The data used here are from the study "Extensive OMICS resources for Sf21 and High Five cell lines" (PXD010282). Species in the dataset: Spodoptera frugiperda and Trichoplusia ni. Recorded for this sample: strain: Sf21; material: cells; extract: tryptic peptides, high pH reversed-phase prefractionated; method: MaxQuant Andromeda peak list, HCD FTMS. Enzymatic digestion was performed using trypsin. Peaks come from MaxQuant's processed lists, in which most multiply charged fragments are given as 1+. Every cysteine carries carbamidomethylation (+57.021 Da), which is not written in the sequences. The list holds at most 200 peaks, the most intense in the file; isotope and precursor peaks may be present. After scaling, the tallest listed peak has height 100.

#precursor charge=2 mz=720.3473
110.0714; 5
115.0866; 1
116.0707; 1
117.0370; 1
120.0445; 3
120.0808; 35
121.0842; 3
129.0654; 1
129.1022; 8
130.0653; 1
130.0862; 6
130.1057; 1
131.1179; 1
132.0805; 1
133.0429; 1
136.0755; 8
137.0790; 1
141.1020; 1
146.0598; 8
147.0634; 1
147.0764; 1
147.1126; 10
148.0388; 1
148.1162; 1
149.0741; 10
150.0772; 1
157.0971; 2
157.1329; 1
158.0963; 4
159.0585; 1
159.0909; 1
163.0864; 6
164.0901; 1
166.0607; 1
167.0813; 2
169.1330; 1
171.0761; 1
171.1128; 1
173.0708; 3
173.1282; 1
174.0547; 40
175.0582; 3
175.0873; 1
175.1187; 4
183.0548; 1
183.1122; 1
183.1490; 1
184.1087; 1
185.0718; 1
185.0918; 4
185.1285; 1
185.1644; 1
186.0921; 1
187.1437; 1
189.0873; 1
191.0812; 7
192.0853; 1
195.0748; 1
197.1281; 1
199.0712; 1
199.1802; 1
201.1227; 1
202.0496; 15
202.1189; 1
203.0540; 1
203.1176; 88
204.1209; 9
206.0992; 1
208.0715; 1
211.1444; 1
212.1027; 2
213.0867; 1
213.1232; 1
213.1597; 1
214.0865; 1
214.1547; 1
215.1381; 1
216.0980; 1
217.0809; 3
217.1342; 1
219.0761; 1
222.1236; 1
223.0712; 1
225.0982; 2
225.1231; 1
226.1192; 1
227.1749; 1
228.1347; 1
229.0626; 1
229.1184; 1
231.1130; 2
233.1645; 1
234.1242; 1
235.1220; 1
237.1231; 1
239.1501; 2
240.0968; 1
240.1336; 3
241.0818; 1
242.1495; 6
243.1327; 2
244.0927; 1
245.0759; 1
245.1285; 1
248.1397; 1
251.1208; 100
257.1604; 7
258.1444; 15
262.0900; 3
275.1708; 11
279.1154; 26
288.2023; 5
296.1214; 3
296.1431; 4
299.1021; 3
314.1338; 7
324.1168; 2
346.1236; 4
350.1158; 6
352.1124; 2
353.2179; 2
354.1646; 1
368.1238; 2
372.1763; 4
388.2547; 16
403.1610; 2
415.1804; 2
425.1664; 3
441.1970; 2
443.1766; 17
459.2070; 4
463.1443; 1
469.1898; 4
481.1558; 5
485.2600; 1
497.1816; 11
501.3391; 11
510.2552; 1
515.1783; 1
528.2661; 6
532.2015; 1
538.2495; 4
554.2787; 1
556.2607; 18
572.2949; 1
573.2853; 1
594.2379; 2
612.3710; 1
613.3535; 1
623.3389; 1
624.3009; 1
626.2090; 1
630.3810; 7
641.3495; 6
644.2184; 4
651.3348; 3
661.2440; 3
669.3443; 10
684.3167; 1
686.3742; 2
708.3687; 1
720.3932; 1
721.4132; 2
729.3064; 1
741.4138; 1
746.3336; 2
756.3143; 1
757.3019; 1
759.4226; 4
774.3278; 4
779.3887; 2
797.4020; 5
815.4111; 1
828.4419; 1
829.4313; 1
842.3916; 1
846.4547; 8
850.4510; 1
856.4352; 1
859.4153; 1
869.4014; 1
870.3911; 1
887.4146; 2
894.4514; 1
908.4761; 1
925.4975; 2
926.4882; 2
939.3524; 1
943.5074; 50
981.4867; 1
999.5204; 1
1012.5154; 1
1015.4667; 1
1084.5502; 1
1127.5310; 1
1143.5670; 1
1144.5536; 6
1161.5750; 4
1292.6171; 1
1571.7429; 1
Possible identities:
- FMW[+31.9898]PSEELLQK 0.90
PTMs: dioxidation on W3 | Elemental formula: C66H98N14O20S | Theoretical neutral mass: 1438.6803 Da | Bonds covered: 10 of 10 | Precursor neutral mass: 1438.680 Da | Residues whose order the peaks leave open: none
Fragment matches:
ion	m/z
y1	147.1126
y2	275.1708
y3	388.2547
y4	501.3391
y5	630.3810
y6	759.4226
y7	846.4547
y8	943.5074
y9	1161.5750
y10	1292.6171
b2	279.1154
b3	497.1816
b4	594.2379
b7	939.3524
y1-H2O	129.1022
y1-NH3	130.0862
y2-H2O	257.1604
y2-NH3	258.1444
y5-H2O	612.3710
y5-NH3	613.3535
y6-H2O	741.4138
y7-H2O	828.4419
y7-NH3	829.4313
y8-H2O	925.4975
y8-NH3	926.4882
y9-H2O	1143.5670
y9-NH3	1144.5536
a2	251.1208
a3	469.1898
internal PS-CO	157.0971
internal PS-H2O	167.0813
internal PS	185.0918
internal SE-CO	189.0873
internal SE-H2O	199.0712
internal LL-CO	199.1802
internal LQ-CO	214.1547
internal EL-CO	215.1381
internal SE	217.0809
internal EL-H2O	225.1231
internal LL	227.1749
internal LQ	242.1495
internal EL	243.1327
internal PSE-H2O	296.1214
internal PSE	314.1338
internal SEE	346.1236
internal MW[+31.9898]	350.1158
internal EEL-H2O	354.1646
internal EEL	372.1763
internal W[+31.9898]PS	403.1610
internal PSEE	443.1766
internal SEEL	459.2070
internal EELL	485.2600
internal W[+31.9898]PSE	532.2015
internal PSEEL	556.2607
internal PSEELL	669.3443
immonium F	120.0808
immonium W	159.0909
immonium F isotope	121.0842
y1-H2O isotope	130.1057
y1 isotope	148.1162